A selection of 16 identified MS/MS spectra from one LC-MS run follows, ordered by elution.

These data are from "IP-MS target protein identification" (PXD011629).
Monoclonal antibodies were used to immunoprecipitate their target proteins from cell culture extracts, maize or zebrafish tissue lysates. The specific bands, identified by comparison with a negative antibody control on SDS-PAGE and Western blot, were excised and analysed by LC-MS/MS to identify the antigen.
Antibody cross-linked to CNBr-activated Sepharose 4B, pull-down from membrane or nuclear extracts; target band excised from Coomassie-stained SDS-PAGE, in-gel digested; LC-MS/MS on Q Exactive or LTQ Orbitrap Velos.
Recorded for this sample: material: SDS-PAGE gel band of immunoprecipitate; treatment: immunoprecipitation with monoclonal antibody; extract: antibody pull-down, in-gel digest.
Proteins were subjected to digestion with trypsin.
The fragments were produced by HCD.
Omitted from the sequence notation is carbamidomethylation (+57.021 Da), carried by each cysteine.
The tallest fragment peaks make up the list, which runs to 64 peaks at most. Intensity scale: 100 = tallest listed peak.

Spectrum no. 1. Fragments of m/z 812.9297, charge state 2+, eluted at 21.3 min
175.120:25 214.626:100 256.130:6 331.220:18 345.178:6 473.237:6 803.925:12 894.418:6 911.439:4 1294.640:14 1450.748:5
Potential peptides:
#1 SSVAQIKPSSGHDRR (good, 90%)
PTMs: none
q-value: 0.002
Identified fragments:
y1	175.120
b3-H2O	256.130
y2	331.220
b4	345.178
b5	473.237
precursor-H2O++	803.925
y8-NH3	894.418
y8	911.439
b13	1294.640
b14	1450.748

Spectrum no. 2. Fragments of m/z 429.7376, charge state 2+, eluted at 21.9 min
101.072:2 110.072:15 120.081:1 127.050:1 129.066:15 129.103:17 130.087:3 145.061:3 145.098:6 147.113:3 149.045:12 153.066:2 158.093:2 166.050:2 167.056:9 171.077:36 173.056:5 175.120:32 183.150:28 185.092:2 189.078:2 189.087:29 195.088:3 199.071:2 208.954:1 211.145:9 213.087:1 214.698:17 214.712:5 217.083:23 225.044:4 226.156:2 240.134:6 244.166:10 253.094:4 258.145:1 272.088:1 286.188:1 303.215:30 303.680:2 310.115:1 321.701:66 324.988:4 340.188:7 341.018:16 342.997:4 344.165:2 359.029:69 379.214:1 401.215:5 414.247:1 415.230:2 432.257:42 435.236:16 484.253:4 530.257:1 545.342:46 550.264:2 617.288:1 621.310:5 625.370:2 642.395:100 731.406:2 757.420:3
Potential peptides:
#1 TDPLEKR (firm, 99%)
PTMs: none
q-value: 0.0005
Identified fragments:
y1-NH3	158.093
y1	175.120
PL-CO internal	183.150
DP-CO internal	185.092
a2	189.087
b2-H2O	199.071
PL internal	211.145
DP internal	213.087
b2	217.083
EK-H2O internal	240.134
EK internal	258.145
y2-NH3	286.188
y2	303.215
y5++	321.701
PLE internal	340.188
y6++	379.214
y3-H2O	414.247
y3-NH3	415.230
y3	432.257
y4	545.342
y5-NH3	625.370
y5	642.395
y6	757.420

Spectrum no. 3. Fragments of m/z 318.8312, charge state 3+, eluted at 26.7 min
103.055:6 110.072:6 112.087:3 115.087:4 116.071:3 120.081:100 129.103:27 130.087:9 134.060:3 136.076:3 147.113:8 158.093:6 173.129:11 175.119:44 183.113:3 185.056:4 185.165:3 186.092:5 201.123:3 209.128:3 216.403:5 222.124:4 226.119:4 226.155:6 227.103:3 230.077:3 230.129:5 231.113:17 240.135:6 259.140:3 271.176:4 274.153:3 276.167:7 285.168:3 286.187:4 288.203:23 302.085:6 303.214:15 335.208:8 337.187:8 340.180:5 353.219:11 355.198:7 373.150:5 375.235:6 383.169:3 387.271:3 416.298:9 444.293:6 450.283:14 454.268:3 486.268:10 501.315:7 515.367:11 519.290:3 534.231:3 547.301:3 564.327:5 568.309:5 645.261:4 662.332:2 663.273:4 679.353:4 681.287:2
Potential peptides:
#1 QFDNFKR (firm, 99%)
PTMs: none
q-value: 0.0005
Identified fragments:
imm. R-NH3	112.087
imm. F	120.081
y1-NH3	158.093
y1	175.119
y4-NH3++	274.153
y2-NH3	286.187
y2	303.214
y5++	340.180
b3-H2O	373.150
y3	450.283
y4-NH3	547.301
y4	564.327
y5-NH3	662.332
y5	679.353

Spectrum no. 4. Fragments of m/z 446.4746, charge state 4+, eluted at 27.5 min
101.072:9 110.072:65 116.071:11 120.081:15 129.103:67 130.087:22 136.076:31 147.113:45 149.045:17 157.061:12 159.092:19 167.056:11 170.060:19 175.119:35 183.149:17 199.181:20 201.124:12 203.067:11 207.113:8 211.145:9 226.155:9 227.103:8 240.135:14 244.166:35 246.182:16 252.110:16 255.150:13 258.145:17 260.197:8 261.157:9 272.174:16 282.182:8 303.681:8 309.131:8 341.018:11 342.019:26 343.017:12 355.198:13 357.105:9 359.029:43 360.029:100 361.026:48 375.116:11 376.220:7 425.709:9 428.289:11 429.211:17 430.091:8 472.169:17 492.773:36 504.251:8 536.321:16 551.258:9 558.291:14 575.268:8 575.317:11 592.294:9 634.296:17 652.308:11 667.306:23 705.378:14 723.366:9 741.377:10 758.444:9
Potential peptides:
#1 SDGDPIVDPEKEKEPK (good, 90%)
PTMs: none
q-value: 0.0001
Identified fragments:
y1-H2O	129.103
y1-NH3	130.087
y1	147.113
b2	203.067
y2-H2O	226.155
y2	244.166
y3-H2O	355.198
b4-H2O	357.105
b4	375.116
b5	472.169
y8++	492.773
y6	758.444

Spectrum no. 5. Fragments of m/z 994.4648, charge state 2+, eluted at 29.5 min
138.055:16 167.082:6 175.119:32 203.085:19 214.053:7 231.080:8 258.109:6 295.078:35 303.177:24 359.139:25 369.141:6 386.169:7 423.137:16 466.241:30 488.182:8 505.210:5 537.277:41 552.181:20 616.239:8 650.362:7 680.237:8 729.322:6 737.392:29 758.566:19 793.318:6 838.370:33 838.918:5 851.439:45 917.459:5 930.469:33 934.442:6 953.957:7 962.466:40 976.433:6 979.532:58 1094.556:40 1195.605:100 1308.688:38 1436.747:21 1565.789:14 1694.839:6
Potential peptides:
#1 M(ox)M(ox)QEQITDKNSLAYQR (firm, 99%)
PTMs: oxidation on M1 and oxidation on M2
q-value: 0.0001
Identified fragments:
y1	175.119
b2-CH4SO	231.080
QE internal	258.109
b2	295.078
y2	303.177
b3-CH4SO	359.139
QEQ internal	386.169
b3	423.137
y3	466.241
b4-CH4SO	488.182
y4	537.277
b4	552.181
b5-CH4SO	616.239
y5	650.362
b5	680.237
b6-CH4SO	729.322
y6	737.392
b6	793.318
y14-NH3++	838.918
y7	851.439
precursor-CH4SO++	962.466
y8	979.532
y9	1094.556
y10	1195.605
y11	1308.688
y12	1436.747
y13	1565.789

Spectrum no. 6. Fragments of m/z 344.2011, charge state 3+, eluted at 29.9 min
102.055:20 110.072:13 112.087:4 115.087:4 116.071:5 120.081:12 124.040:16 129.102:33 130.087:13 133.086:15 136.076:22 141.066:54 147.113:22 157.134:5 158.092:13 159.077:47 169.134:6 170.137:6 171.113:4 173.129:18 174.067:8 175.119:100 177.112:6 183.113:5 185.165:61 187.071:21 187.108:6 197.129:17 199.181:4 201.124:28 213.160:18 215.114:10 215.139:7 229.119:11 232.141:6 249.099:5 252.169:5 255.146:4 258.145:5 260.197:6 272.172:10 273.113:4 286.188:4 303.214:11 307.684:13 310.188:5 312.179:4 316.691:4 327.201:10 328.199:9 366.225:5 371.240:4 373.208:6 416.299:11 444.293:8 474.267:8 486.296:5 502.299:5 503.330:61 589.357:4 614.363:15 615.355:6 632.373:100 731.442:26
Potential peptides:
#1 GELVESLKR (firm, 99%)
PTMs: none
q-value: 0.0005
Identified fragments:
imm. E	102.055
imm. R-NH3	112.087
y1-NH3	158.092
a2	159.077
SL-CO internal	173.129
y1	175.119
SL-H2O internal	183.113
LV-CO internal	185.165
b2	187.071
SL internal	201.124
LV internal	213.160
VE internal	229.119
y4++	252.169
y2-NH3	286.188
y2	303.214
y5-H2O++	307.684
y5++	316.691
y6++	366.225
y3	416.299
y4	503.330
y5-H2O	614.363
y5	632.373
y6	731.442

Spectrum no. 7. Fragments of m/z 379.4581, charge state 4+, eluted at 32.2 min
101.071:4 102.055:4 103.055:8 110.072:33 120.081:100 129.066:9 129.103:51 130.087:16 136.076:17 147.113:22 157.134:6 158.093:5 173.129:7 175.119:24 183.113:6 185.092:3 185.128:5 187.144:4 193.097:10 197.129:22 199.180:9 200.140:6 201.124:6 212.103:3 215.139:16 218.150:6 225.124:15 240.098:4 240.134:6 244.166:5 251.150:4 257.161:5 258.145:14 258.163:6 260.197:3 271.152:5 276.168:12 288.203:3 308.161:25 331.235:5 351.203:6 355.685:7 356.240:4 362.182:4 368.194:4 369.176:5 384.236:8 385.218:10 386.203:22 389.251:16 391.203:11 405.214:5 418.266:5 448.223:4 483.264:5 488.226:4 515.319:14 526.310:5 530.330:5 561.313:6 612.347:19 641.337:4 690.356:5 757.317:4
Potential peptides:
#1 FKEPAHALAFQQK (firm, 99%)
PTMs: none
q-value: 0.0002
Identified fragments:
imm. Q	101.071
imm. E	102.055
imm. H	110.072
imm. F	120.081
y1-H2O	129.103
y1-NH3	130.087
y1	147.113
y2-H2O	257.161
y2-NH3	258.145
b2-H2O	258.163
b2	276.168
b6++	355.685
y3-H2O	385.218
y3-NH3	386.203
b7++	391.203
b3	405.214
b9++	483.264
PAHALA internal	561.313

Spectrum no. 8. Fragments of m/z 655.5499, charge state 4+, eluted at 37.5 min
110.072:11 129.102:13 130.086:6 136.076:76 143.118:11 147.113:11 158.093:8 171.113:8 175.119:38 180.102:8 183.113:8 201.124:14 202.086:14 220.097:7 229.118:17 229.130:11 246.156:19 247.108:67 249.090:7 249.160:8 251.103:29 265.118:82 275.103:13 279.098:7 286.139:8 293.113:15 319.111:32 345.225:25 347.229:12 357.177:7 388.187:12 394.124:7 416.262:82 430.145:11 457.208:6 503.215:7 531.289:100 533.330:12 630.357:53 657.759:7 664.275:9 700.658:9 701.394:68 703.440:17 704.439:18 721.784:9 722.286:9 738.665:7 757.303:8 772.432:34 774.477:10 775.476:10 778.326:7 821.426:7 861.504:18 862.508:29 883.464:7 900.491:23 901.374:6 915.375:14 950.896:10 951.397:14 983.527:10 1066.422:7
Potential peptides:
#1 EYLDYDDTRYHTM(ox)QAAVDAVAR (firm, 99%)
PTMs: oxidation on M13
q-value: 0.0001
Identified fragments:
imm. H	110.072
imm. Y	136.076
AV-CO internal	143.118
y1-NH3	158.093
AV internal	171.113
y1	175.119
LD-CO internal	201.124
LD internal	229.118
y2-NH3	229.130
y2	246.156
TM(ox) internal	249.090
DY-CO internal	251.103
a2	265.118
b2-H2O	275.103
DY internal	279.098
AVD internal	286.139
b2	293.113
y3	345.225
AAVD internal	357.177
b3-H2O	388.187
DYD internal	394.124
y4	416.262
b4-H2O	503.215
y5	531.289
y6	630.357
y7	701.394
y19+++	738.665
y8	772.432
b12-NH3++	778.326
y9-NH3	883.464
y9	900.491
b14-H2O++	915.375
b15-H2O++	950.896
b15-H2O++ iso1	951.397
y10-CH4SO	983.527

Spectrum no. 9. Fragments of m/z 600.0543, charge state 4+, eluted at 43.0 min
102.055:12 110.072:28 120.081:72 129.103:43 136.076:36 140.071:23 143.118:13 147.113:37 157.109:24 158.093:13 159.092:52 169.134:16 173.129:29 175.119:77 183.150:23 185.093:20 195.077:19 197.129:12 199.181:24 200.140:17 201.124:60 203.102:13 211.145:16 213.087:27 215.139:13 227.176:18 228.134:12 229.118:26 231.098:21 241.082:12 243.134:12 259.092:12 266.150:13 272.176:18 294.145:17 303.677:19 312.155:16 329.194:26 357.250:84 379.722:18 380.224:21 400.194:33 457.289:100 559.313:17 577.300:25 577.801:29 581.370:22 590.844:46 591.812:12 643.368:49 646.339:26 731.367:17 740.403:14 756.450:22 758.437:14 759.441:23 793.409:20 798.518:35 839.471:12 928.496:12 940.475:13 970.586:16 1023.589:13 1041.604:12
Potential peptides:
#1 ETVGQSLLHQTQM(ox)GDIWPGRK (good, 90%)
PTMs: oxidation on M13
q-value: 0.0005
Identified fragments:
a1	102.055
imm. H	110.072
y1-H2O	129.103
y1	147.113
imm. W	159.092
a2	203.102
b2-H2O	213.087
b2	231.098
b3-H2O	312.155
y4	457.289
y5	643.368
y6	756.450
y8	928.496

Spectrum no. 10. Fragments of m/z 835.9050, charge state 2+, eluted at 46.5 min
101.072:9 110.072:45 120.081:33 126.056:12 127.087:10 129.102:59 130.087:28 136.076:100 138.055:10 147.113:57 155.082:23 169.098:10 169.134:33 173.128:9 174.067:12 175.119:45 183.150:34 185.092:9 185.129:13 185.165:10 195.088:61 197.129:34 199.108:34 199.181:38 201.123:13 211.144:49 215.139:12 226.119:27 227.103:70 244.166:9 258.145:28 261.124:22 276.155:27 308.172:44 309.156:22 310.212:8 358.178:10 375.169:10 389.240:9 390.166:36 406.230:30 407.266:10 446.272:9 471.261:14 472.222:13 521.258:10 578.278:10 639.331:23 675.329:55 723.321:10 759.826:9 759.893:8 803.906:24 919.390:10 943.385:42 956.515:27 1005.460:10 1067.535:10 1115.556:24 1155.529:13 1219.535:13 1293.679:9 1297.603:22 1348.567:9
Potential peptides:
#1 LPVM(ox)M(ox)DEALSYLEK (firm, 99%)
PTMs: oxidation on M4 and oxidation on M5
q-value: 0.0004
Identified fragments:
y1-H2O	129.102
y1-NH3	130.087
imm. Y	136.076
y1	147.113
a2	183.150
b2	211.144
y2-H2O	258.145
y2	276.155
b3	310.212
y3	389.240
y5	639.331
precursor-CH4SO++	803.906
b8	919.390
y9	1067.535
y11-CH4SO	1297.603

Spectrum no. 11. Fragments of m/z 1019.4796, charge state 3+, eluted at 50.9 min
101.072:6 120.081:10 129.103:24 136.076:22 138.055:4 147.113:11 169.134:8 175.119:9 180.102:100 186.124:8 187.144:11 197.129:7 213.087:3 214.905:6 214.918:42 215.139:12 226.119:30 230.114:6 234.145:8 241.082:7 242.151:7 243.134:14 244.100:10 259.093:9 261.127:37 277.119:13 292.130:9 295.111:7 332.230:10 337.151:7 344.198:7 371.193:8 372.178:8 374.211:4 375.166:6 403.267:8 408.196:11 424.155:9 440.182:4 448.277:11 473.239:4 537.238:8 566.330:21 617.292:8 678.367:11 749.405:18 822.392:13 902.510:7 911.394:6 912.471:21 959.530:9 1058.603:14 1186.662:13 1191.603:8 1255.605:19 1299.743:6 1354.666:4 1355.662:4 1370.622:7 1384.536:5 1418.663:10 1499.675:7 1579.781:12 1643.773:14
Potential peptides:
#1 LM(ox)FEYQTLLEEPQYGENM(ox)EIYAGKK (good, 90%)
PTMs: oxidation on M2 and oxidation on M18
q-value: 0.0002
Identified fragments:
imm. Q	101.072
imm. F	120.081
y1-H2O	129.103
imm. Y	136.076
y1	147.113
b2-CH4SO	197.129
b2	261.127
YAG internal	292.130
y3	332.230
b3-CH4SO	344.198
LEE internal	372.178
y4	403.267
b3	408.196
M(ox)FE internal	424.155
FEY internal	440.182
b4-CH4SO	473.239
b4	537.238
y5	566.330
y14++	822.392
b7-H2O	911.394
y11-CH4SO	1191.603
y11	1255.605
y12-CH4SO	1354.666
y12-CH4SO iso1	1355.662
y12	1418.663
y14-CH4SO	1579.781
y14	1643.773

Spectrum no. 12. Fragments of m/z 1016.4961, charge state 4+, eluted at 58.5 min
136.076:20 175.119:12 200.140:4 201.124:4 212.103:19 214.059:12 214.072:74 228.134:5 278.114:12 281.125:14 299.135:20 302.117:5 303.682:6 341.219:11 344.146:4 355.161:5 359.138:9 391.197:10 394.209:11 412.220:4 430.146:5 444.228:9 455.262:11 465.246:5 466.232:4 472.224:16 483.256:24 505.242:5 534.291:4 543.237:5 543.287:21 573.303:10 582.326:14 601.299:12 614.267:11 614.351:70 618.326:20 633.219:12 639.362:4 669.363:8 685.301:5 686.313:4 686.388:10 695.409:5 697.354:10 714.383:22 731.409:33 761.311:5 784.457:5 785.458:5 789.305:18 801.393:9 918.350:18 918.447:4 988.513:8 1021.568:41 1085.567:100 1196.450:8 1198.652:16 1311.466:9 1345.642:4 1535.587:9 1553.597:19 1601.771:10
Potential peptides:
#1 YNLNLLPGM(ox)SEDGVEYDDLEPNSLAVIPGM(ox)GIPEQLK (good, 90%)
PTMs: oxidation on M9 and oxidation on M30
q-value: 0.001
Identified fragments:
imm. Y	136.076
b2	278.114
PNS-H2O internal	281.125
PNS internal	299.135
PGM(ox) internal	302.117
LNL internal	341.219
DDL internal	344.146
PEQ internal	355.161
PGM(ox)G internal	359.138
b3	391.197
PNSL internal	412.220
NLNL internal	455.262
PGM(ox)GI internal	472.224
PNSLA internal	483.256
b4	505.242
y10++	543.287
PNSLAV internal	582.326
b5-NH3	601.299
y5	614.351
b5	618.326
PGM(ox)SED internal	633.219
b6-NH3	714.383
b6	731.409
y7	784.457
y7 iso1	785.458
y9	988.513
y10-CH4SO	1021.568
y10	1085.567
y11	1198.652

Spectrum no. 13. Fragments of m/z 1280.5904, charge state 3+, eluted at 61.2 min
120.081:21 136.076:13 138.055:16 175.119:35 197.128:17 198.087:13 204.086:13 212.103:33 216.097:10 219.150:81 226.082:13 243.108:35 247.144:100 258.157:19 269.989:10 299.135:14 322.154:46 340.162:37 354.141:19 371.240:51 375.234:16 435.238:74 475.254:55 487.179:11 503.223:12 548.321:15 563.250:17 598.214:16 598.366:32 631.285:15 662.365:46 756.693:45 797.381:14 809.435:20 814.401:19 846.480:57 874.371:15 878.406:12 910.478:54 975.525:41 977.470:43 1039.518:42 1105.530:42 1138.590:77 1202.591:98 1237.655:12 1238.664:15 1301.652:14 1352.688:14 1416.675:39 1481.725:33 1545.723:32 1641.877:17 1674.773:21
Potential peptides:
#1 VFLDPNQYQQDM(ox)TNTIQNGAEDVYETFNIIM(ox)R (firm, 99%)
PTMs: oxidation on M12 and oxidation on M31
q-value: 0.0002
Identified fragments:
imm. F	120.081
imm. Y	136.076
y1	175.119
TN-H2O internal	198.087
PN internal	212.103
TN internal	216.097
a2	219.150
NQ internal	243.108
b2	247.144
y2-CH4SO	258.157
y2	322.154
PNQ internal	340.162
y3-CH4SO	371.240
y3	435.238
b4	475.254
PNQY internal	503.223
y4	548.321
y5-CH4SO	598.366
PNQYQ internal	631.285
y5	662.365
b7-NH3	797.381
y6	809.435
b7	814.401
y7-CH4SO	846.480
y7	910.478
y8-CH4SO	975.525
b8	977.470
y8	1039.518
b9	1105.530
y9-CH4SO	1138.590
y9	1202.591
y10-CH4SO	1237.655
y10-CH4SO iso1	1238.664
y10	1301.652
y11-CH4SO	1352.688
y11	1416.675
y12-CH4SO	1481.725
y12	1545.723

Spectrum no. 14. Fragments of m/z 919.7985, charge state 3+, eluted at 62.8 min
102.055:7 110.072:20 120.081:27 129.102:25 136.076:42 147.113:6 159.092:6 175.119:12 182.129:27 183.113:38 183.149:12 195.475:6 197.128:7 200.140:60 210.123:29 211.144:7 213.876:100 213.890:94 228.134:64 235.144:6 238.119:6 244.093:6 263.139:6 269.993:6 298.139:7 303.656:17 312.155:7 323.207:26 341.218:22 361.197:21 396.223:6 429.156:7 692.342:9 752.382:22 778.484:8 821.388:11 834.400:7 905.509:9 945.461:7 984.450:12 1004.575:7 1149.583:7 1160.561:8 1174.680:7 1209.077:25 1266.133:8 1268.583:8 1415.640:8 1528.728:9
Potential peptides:
#1 QVLPPSELLDHLFFHYEFQNQR (good, 90%)
PTMs: none
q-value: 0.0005
Identified fragments:
imm. E	102.055
imm. H	110.072
imm. F	120.081
imm. Y	136.076
y1	175.119
LP-CO internal	183.149
a2	200.140
b2-H2O	210.123
LP internal	211.144
b2	228.134
b3-H2O	323.207
b3	341.218
y5	692.342
y6	821.388
y7	984.450
y18++	1160.561
y19++	1209.077
y9	1268.583
y10	1415.640
y11	1528.728

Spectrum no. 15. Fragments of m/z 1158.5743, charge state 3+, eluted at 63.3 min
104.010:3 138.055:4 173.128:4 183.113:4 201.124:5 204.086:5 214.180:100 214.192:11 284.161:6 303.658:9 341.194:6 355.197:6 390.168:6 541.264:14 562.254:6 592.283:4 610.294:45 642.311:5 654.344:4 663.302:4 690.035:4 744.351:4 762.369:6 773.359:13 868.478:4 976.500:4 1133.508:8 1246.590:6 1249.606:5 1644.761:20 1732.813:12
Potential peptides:
#1 VTTAM(ox)ELITPISAGDLLSPDSVLSCLYPGDHGK (good, 90%)
PTMs: oxidation on M5
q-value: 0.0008
Identified fragments:
a2	173.128
b2-H2O	183.113
b2	201.124
b3-H2O	284.161
y3	341.194
b4-H2O	355.197
M(ox)EL internal	390.168
PISAGD internal	541.264
y6-H2O	592.283
y6	610.294
b7	762.369
y7	773.359
b9	976.500
y10	1133.508
y11	1246.590
y24++	1249.606
y15	1644.761

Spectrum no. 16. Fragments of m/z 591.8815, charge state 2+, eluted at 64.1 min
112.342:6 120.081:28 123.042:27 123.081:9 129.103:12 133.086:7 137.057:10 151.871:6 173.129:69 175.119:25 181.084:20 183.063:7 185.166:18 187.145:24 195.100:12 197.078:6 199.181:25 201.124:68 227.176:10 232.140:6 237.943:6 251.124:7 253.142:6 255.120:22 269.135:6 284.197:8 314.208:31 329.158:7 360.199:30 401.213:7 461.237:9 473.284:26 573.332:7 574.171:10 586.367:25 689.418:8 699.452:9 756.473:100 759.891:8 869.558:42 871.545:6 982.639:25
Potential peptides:
#1 SILLGLLLGAGR (firm, 99%)
PTMs: none
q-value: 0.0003
Identified fragments:
a2	173.129
y1	175.119
IL-CO internal	199.181
b2	201.124
IL internal	227.176
y2	232.140
LLG internal	284.197
b3	314.208
y4	360.199
y5	473.284
y6	586.367
y7	699.452
y8	756.473
y9	869.558
y10	982.639